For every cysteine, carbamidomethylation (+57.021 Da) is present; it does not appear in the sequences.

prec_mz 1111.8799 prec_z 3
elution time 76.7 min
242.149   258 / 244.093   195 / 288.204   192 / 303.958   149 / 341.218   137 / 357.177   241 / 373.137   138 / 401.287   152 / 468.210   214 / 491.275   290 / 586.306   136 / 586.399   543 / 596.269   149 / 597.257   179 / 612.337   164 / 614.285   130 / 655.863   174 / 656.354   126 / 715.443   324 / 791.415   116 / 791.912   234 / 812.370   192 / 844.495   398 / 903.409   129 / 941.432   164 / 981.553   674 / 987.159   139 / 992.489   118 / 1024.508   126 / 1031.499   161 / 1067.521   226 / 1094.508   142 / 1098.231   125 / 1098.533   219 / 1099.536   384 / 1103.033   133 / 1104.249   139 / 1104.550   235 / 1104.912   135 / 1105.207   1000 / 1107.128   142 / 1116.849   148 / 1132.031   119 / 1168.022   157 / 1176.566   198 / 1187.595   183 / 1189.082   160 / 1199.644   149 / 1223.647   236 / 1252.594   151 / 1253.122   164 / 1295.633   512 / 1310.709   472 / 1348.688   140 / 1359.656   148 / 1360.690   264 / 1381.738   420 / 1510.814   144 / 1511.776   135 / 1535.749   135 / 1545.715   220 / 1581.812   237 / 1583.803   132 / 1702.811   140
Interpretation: QIDQEKSELQASLEEAEASLEHEEGKILR with an aluminium ion in place of three protons (+23.958 Da) (unlocalised)
Certainty: highly likely, 90%
Organism: Mus musculus
Peak assignments:
- y2, 288.204
- y3, 401.287
- y5, 586.399
- y6, 715.443
- y7, 844.495
- y8, 981.553
- y8^2, 491.275
- y10^2, 612.337
- y11, 1310.709
- y11^2, 655.863
- y12, 1381.738
- y13, 1510.814
- y14, 1581.812
- y14^2, 791.415
- y22^2, 1253.122
- y24^2, 1360.690
- b2, 242.149
- b3, 357.177
- b5, 614.285
- b14^2, 812.370
- b4-NH3, 468.210
- b5-H2O, 596.269
- b5-NH3, 597.257
- b16-H2O^2, 903.409
- b21-H2O^2, 1168.022
- internal DQ, 244.093
- internal DQE, 373.137

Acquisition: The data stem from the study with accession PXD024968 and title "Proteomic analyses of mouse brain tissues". Derived from Mus musculus. Protease for the digest: trypsin. Run on Q Exactive HF, fragmented with HCD.